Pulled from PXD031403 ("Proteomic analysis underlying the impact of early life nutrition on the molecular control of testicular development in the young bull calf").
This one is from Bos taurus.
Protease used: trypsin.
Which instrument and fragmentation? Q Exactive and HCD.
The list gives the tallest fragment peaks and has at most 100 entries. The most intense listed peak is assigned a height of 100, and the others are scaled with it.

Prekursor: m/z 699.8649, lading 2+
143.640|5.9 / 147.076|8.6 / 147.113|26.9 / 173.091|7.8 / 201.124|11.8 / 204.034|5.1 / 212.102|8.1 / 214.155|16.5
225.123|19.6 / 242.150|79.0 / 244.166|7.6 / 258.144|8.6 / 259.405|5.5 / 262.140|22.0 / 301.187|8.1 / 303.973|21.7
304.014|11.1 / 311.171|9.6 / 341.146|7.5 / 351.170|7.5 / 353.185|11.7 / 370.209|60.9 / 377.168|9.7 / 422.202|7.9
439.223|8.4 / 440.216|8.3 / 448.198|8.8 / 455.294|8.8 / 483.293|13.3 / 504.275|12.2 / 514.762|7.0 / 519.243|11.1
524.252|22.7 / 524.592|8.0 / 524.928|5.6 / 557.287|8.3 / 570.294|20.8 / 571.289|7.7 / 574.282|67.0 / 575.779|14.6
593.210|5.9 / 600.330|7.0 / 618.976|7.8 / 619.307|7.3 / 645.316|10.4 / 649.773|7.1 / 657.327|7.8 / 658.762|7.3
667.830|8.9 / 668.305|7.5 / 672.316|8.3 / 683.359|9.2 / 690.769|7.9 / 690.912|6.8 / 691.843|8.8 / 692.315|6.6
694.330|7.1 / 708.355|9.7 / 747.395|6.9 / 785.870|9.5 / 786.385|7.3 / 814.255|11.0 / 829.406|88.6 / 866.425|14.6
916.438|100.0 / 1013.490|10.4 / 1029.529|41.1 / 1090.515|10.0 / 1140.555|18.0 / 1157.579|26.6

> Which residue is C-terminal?
K, that is, lysine.

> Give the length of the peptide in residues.
Length: 14 residues.

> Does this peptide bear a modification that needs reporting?
Nope.

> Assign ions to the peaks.
y1: 147.113
IS internal: 201.124
PGG internal: 212.102
a2: 214.155
b2-NH3: 225.123
b2: 242.150
PGGE internal: 341.146
b3-NH3: 353.185
b3: 370.209
a4: 455.294
b4: 483.293
y12-H2O++: 570.294
y6: 574.282
y7: 645.316
y9: 829.406
y10: 916.438
y11: 1029.529
y12-NH3: 1140.555
y12: 1157.579

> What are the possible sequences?
LQQISPSAPGGESK [very high]

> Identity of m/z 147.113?
The m/z 147.113 peak is y1, meaning the last residue (K), charge 1+.

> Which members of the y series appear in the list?
y1, y6, y7, y9, y10, y11 and y12.

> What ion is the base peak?
Assignment for m/z 916.438: y10, i.e. the last 10 residues (SPSAPGGESK), charge 1+.

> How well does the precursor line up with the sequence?
Taking 699.8648 as the calculated m/z, the error equals +0.1 ppm.